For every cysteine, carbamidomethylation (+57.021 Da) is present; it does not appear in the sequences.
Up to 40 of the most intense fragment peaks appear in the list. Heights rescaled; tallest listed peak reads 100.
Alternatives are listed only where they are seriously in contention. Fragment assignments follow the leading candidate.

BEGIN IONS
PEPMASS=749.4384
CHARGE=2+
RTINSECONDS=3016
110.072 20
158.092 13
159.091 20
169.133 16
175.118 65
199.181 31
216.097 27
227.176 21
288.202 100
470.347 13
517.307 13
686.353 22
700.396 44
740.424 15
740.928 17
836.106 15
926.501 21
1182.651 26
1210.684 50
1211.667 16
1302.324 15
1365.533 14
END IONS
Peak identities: 175.12 = y1, 288.20 = y2, 700.40 = y6, 227.18 = b2, 1210.68 = b11, 158.09 = y1-NH3, 926.50 = y8-NH3, 199.18 = a2, 740.42 = p-H2O++, 740.93 = p-NH3++, 216.10 = internal SQ
Sequence: LLSQLSRPVSELR (prob. 0.90)
Mods: none | Calculated mass: 1496.8675 Da | Precursor mass error: -3.5 ppm | Share of listed intensity explained: 68% | Bond coverage: 4 of 12 | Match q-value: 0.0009 | From protein: UDP-glucose/GDP-mannose dehydrogenase family protein (NITMOv2_3370, A0A0K2GGL3) | Species: Nitrospira moscoviensis | Residues the ladder does not order: S3-R7, P8-E11

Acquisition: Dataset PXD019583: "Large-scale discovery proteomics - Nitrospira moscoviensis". The sample was prepared from Nitrospira moscoviensis. Recorded for this sample: run type: fraction series; strain: M-1; genome: NZ_CP011801.1; material: cells; medium: NOB mineral salts medium with nitrite; setting: membrane bioreactor, steady state; extract: soluble protein fraction, high pH reversed-phase fractionated; fraction: high pH fraction 8. Proteins were subjected to digestion with trypsin. MS instrument: Q Exactive.